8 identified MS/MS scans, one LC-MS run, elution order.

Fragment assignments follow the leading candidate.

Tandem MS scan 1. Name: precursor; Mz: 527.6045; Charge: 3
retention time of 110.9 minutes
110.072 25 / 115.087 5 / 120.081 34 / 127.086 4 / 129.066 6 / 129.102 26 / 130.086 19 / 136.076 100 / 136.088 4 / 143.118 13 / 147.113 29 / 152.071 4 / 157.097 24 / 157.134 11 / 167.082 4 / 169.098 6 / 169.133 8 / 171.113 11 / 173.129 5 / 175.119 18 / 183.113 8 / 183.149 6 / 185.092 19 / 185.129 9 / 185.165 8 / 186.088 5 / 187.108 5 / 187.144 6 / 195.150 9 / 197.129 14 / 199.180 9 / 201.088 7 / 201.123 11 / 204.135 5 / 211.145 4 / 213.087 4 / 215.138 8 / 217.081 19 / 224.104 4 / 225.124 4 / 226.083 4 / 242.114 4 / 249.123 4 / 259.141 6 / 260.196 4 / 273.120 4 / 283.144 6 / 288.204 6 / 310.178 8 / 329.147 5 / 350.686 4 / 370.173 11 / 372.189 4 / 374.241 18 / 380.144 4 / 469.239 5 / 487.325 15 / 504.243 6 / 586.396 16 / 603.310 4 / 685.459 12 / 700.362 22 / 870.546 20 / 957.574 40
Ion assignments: 175.119 -> y1 +R | 504.243 -> y4 +EEA | 603.310 -> y5 +V | 700.362 -> y6 +P | 350.686 -> y6++ | 199.180 -> a2 | 329.147 -> DVN internal | 136.076 -> imm(Y)
Call: IIDVNYYPVEEAR - very likely
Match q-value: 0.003 | Residues whose order the peaks leave open: I1-Y7, E10-A12

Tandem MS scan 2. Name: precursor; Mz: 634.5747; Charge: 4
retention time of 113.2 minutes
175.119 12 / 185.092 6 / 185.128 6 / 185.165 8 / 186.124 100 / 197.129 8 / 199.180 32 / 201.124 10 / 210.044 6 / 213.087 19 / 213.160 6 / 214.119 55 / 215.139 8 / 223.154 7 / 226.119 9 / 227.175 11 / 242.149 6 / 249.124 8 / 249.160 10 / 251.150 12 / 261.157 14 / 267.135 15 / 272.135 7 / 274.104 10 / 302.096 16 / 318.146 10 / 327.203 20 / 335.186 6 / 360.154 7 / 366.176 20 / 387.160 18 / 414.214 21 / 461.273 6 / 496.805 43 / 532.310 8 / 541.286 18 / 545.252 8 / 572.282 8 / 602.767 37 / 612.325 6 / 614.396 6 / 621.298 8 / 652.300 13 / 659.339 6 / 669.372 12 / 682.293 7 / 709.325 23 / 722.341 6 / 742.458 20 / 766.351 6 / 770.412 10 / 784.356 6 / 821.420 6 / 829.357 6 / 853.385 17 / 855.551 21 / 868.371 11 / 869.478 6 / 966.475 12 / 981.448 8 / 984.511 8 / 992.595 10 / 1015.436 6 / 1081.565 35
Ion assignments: 261.157 -> y2 +NK | 461.273 -> y4 +TV | 532.310 -> y5 +A | 669.372 -> y6 +H | 335.186 -> y6++ | 770.412 -> y7 +T | 869.478 -> y8 +V | 984.511 -> y9 +D | 1081.565 -> y10 +P | 541.286 -> y10++ | 214.119 -> b2 +NV | 327.203 -> b3 +I | 186.124 -> a2 | 360.154 -> FPD internal | 621.298 -> PDVTHA internal
Call: NVIIWGNHSGTQFPDVTHATVNK - very likely
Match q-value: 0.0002 | Residues whose order the peaks leave open: N1-V2, I4-F13, T20-V21, N22-K23

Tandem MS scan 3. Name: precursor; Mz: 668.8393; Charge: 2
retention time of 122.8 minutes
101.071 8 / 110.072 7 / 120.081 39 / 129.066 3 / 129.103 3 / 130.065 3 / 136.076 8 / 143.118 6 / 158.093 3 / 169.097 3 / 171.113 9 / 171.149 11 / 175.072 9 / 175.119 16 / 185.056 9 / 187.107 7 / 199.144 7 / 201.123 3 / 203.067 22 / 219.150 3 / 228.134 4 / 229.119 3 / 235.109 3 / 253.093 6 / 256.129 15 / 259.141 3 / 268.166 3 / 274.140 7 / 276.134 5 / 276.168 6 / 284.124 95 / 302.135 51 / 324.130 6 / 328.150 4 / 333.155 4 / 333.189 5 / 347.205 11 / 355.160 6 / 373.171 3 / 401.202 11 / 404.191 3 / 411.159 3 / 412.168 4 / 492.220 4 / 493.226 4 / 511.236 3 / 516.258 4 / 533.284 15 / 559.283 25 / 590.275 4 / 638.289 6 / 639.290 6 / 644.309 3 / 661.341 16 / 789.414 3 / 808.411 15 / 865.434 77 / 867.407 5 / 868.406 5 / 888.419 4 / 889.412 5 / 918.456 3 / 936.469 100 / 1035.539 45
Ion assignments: 175.119 -> y1 +R | 276.168 -> y2 +T | 347.205 -> y3 +A | 533.284 -> y4 +W | 661.341 -> y5 +Q | 808.411 -> y6 +F | 865.434 -> y7 +G | 936.469 -> y8 +A | 1035.539 -> y9 +V | 203.067 -> b2 +DS | 302.135 -> b3 +V | 401.202 -> b4 +V | 158.093 -> y1-NH3 | 259.141 -> y2-NH3 | 516.258 -> y4-NH3 | 644.309 -> y5-NH3 | 918.456 -> y8-H2O | 185.056 -> b2-H2O | 284.124 -> b3-H2O | 175.072 -> a2 | 274.140 -> a3 | 129.066 -> AG internal | 143.118 -> VA-CO internal | 169.097 -> SV-H2O internal | 171.113 -> VA internal | 171.149 -> VV-CO internal | 187.107 -> SV internal | 199.144 -> VV internal | 228.134 -> VAG internal | 276.134 -> FQ internal | 333.155 -> GFQ internal | 404.191 -> AGFQ internal | 101.071 -> imm(Q) | 120.081 -> imm(F)
Call: DSVVAGFQWATR - near certain
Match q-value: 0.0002 | Residues whose order the peaks leave open: D1-S2

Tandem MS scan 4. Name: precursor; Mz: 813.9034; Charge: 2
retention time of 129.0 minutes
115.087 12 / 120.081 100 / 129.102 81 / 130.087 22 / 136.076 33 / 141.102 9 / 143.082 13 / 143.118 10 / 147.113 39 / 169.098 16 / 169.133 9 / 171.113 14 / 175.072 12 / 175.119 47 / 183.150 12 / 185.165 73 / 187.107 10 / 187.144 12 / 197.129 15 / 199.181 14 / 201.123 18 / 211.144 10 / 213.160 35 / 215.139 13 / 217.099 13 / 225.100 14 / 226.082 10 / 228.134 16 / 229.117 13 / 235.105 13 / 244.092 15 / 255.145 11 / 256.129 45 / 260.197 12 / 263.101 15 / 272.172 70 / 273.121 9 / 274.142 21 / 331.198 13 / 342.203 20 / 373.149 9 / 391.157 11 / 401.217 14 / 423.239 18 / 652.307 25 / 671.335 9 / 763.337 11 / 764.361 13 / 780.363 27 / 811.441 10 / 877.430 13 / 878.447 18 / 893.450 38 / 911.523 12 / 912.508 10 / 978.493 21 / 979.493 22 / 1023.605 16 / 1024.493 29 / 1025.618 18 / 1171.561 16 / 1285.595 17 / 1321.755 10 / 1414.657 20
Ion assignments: 175.119 -> y1 +R | 423.239 -> y3 +FT | 652.307 -> y6 +GGD | 780.363 -> y7 +Q | 893.450 -> y8 +I | 1024.493 -> y9 +M | 1171.561 -> y10 +F | 1285.595 -> y11 +N | 1414.657 -> y12 +E | 764.361 -> y13++ +I | 213.160 -> b2 +VI | 342.203 -> b3 +E | 763.337 -> y7-NH3 | 185.165 -> a2 | 120.081 -> imm(F)
Call: VIENFMIQGGDFTR - near certain
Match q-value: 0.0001 | Residues whose order the peaks leave open: G9-D11, F12-T13

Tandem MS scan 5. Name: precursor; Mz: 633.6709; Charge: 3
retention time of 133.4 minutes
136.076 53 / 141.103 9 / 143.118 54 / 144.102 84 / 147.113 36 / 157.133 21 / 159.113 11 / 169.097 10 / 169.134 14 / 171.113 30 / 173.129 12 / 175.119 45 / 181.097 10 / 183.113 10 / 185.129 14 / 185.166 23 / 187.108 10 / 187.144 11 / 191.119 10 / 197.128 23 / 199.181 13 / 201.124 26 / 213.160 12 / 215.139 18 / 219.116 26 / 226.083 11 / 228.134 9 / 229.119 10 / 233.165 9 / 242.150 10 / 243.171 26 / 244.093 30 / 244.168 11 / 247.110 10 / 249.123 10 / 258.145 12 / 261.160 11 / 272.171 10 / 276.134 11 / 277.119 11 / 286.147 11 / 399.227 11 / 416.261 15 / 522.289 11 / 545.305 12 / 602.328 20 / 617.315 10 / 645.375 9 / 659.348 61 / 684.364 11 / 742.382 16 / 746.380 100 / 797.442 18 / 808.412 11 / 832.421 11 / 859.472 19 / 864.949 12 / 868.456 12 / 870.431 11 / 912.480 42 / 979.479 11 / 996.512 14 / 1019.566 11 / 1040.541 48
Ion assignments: 175.119 -> y1 +R | 416.261 -> y3 +LQ | 545.305 -> y4 +E | 602.328 -> y5 +G | 659.348 -> y6 +G | 746.380 -> y7 +S | 859.472 -> y8 +L | 808.412 -> y14++ | 864.949 -> y15++ +L | 171.113 -> b2 +GL | 399.227 -> b4 +LD | 684.364 -> b6 +RE | 912.480 -> b8 +ID | 1040.541 -> b9 +Q | 742.382 -> b14++ | 143.118 -> a2 | 173.129 -> LS-CO internal | 183.113 -> LS-H2O internal | 201.124 -> LS internal | 229.119 -> LD internal | 242.150 -> QL internal | 244.093 -> DQ internal | 258.145 -> LSG internal
Call: GLLDREIDQLSGGELQR - near certain
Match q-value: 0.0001 | Residues whose order the peaks leave open: G1-L2, R5-E6, I7-D8, L15-Q16

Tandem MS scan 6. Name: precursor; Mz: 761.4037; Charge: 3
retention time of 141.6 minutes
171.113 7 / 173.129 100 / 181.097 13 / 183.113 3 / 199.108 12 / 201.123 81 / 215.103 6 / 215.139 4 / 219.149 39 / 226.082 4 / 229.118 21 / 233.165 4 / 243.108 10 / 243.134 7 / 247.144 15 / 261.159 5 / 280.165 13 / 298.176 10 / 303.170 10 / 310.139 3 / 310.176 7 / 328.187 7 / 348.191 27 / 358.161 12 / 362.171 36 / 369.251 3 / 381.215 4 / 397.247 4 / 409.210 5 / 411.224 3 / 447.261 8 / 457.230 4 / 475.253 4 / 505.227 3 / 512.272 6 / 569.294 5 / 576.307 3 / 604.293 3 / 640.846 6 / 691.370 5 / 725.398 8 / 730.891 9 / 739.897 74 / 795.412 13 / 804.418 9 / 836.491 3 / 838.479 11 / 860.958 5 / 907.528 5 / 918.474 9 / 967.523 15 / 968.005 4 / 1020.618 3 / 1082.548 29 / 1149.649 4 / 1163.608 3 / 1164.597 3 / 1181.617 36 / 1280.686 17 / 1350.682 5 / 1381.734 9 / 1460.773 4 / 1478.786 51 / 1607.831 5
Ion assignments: 310.176 -> y2 +YK | 411.224 -> y3 +T | 569.294 -> y5 +TG | 725.398 -> y6 +R | 838.479 -> y7 +I | 967.523 -> y8 +E | 1082.548 -> y9 +D | 1181.617 -> y10 +V | 1280.686 -> y11 +V | 640.846 -> y11++ | 1381.734 -> y12 +T | 691.370 -> y12++ | 1478.786 -> y13 +P | 739.897 -> y13++ | 1607.831 -> y14 +E | 860.958 -> y15++ +L | 918.474 -> y16++ +D | 968.005 -> y17++ +V | 201.123 -> b2 +SI | 348.191 -> b3 +F | 447.261 -> b4 +V | 804.418 -> b7 +DLE | 1163.608 -> y10-H2O | 1164.597 -> y10-NH3 | 1460.773 -> y13-H2O | 730.891 -> y13-H2O++ | 795.412 -> y14-H2O++ | 183.113 -> b2-H2O | 173.129 -> a2 | 171.113 -> PT-CO internal | 181.097 -> PT-H2O internal | 199.108 -> PT internal | 215.103 -> VD internal | 215.139 -> LE-CO internal | 219.149 -> FV-CO internal | 229.118 -> DL internal | 233.165 -> IF-CO internal | 243.134 -> LE internal | 247.144 -> FV internal | 261.159 -> IF internal | 280.165 -> PTV-H2O internal | 298.176 -> PTV internal | 328.187 -> VDL internal | 358.161 -> DLE internal | 362.171 -> FVD internal | 397.247 -> PTVV internal | 457.230 -> VDLE internal | 475.253 -> IFVD internal | 512.272 -> PTVVD internal
Call: SIFVDLEPTVVDEIRTGTYK - near certain
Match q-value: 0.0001 | Residues whose order the peaks leave open: S1-I2, T16-G17, Y19-K20

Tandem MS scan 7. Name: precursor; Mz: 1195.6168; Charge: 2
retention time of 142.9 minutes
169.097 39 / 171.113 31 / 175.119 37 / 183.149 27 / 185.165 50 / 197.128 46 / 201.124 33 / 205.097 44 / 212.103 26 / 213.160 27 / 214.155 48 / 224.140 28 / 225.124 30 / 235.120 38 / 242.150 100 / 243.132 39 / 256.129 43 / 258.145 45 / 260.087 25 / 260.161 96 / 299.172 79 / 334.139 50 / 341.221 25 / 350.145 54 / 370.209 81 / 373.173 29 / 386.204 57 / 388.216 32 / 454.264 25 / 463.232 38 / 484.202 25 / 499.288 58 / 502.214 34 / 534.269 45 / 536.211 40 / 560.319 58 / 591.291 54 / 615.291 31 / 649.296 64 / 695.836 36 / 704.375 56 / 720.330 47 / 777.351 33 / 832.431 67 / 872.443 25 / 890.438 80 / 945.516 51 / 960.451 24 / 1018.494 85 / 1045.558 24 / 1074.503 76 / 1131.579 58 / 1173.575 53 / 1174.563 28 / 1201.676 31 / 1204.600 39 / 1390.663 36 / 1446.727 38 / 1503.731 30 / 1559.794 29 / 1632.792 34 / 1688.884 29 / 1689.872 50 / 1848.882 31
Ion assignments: 260.161 -> y2 +IQ | 388.216 -> y3 +Q | 536.211 -> b5 | 649.296 -> b6 +I | 720.330 -> b7 +A | 777.351 -> b8 +G | 890.438 -> b9 +L | 1018.494 -> b10 +Q | 1131.579 -> b11 +I | 1390.663 -> b14 +SGD | 695.836 -> b14++ | 1503.731 -> b15 +I | 1632.792 -> b16 +E | 242.150 -> y2-H2O | 243.132 -> y2-NH3 | 370.209 -> y3-H2O | 1045.558 -> y20-NH3++ | 256.129 -> a3 | 258.145 -> ISG internal | 260.087 -> SGD internal | 299.172 -> GLQ internal | 350.145 -> DPH internal | 373.173 -> ISGD internal | 386.204 -> QISG internal | 463.232 -> PHDI internal | 534.269 -> PHDIA internal | 591.291 -> PHDIAG internal
Call: ADPHDIAGLQISGDIELSGIQIQ - near certain
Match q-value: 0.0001 | Residues whose order the peaks leave open: A1-D5, S12-D14, L17-I20, I22-Q23

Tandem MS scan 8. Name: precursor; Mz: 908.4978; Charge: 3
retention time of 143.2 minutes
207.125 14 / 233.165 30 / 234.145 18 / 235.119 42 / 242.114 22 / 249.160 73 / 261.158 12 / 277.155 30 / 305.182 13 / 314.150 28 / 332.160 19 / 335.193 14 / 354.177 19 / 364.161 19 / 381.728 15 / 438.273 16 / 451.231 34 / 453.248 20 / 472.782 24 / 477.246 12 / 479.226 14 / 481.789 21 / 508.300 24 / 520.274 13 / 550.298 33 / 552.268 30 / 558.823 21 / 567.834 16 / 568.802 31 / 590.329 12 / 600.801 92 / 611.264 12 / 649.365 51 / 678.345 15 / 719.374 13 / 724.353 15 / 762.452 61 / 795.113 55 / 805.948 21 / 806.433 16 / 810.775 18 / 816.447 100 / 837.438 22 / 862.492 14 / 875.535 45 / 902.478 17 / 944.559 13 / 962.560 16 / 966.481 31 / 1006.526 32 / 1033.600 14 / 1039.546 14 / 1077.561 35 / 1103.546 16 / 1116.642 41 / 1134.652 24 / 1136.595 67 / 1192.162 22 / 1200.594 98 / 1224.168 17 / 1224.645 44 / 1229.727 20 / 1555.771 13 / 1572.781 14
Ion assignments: 234.145 -> y2 +SK | 335.193 -> y3 +T | 724.353 -> y6 +LEM[Oxidation] | 837.438 -> y7 +I | 966.481 -> y8 +E | 1103.546 -> y9 +H | 552.268 -> y9++ | 1200.594 -> y10 +P | 600.801 -> y10++ | 1572.781 -> y14 | 1224.168 -> y23++ | 816.447 -> y23+++ | 277.155 -> b2 +YL | 902.478 -> y8-CH4SO | 1039.546 -> y9-CH4SO | 520.274 -> y9-CH4SO++ | 1136.595 -> y10-CH4SO | 568.802 -> y10-CH4SO++ | 1555.771 -> y14-NH3 | 1192.162 -> y23-CH4SO++ | 453.248 -> b4-H2O | 1134.652 -> b11-NH3 | 249.160 -> a2 | 354.177 -> PGAQ internal | 364.161 -> PHE internal | 451.231 -> PPGAQ internal | 477.246 -> LPHE internal | 550.298 -> PPGAQV internal | 590.329 -> PHEIL internal | 719.374 -> PHEILE internal
Call: YLPPGAQVVLLSATLPHEILEM[Oxidation]TSK - very likely
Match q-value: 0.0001 | Residues whose order the peaks leave open: Y1-L2, P3-L11, S12-L15, L20-M22, S24-K25

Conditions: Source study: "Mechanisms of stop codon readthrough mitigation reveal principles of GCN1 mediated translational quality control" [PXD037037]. Organisms in this study: Caenorhabditis elegans and Homo sapiens. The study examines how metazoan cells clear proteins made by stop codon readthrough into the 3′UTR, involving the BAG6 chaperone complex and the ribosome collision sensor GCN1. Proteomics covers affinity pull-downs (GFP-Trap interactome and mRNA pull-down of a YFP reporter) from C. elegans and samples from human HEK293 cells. Worm lysates were used for GFP-Trap or UV-crosslinked biotinylated-probe mRNA pull-down. Bound proteins were digested on-bead with the iST kit (trypsin) and measured label-free on a Q Exactive HF. The proteins were cleaved with trypsin. The instrument was Q Exactive HF, and the fragmentation method was HCD.